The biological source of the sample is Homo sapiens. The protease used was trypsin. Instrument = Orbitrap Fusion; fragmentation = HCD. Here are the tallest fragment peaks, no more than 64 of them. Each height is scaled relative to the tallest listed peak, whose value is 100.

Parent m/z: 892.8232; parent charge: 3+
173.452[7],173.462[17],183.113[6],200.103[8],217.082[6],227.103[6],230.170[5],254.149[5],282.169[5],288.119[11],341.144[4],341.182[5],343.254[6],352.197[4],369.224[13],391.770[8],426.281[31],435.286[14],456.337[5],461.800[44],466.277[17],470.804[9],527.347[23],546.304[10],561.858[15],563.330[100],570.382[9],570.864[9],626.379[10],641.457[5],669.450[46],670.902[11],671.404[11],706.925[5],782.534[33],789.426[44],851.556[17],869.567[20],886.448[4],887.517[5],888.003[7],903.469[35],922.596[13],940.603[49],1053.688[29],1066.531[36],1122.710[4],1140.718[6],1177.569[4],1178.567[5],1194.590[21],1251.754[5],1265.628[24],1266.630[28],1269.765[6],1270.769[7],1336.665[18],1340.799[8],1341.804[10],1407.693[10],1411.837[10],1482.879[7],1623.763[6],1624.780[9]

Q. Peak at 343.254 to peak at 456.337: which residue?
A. The interval measures 113.083 and matches leucine or isoleucine (L/I), residue mass 113.084.

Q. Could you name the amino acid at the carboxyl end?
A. R, that is, arginine.

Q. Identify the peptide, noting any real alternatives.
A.
1. [+229.1629]-ILGGVISAISEAAAQYNPEPPPPR, confident

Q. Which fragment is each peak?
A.
| m/z | ion |
|---|---|
| 369.224 | y3 |
| 466.277 | y4 |
| 563.330 | y5 |
| 282.169 | y5 2+ |
| 789.426 | y7 |
| 903.469 | y8 |
| 1066.531 | y9 |
| 1194.590 | y10 |
| 1265.628 | y11 |
| 1336.665 | y12 |
| 1407.693 | y13 |
| 1623.763 | y15 |
| 343.254 | b1 |
| 456.337 | b2 |
| 570.382 | b4 |
| 669.450 | b5 |
| 782.534 | b6 |
| 869.567 | b7 |
| 940.603 | b8 |
| 1053.688 | b9 |
| 1140.718 | b10 |
| 1269.765 | b11 |
| 1340.799 | b12 |
| 1411.837 | b13 |
| 1482.879 | b14 |
| 352.197 | y3-NH3 |
| 546.304 | y5-NH3 |
| 886.448 | y8-NH3 |
| 1177.569 | y10-NH3 |
| 851.556 | b7-H2O |
| 922.596 | b8-H2O |
| 1122.710 | b10-H2O |
| 1251.754 | b11-H2O |
| 641.457 | a5 |
| 200.103 | int. AQ |
| 217.082 | int. SE |
| 227.103 | int. PE |
| 288.119 | int. SEA |
| 341.144 | int. NPE |
| 230.170 | whole tag |
| 1178.567 | y10-NH3 iso1 |
| 1266.630 | y11 iso1 |
| 1270.769 | b11 iso1 |
| 1341.804 | b12 iso1 |
| 1624.780 | y15 iso1 |

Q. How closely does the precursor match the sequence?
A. m/z calculated: 892.8235. Resulting error: -0.3 ppm.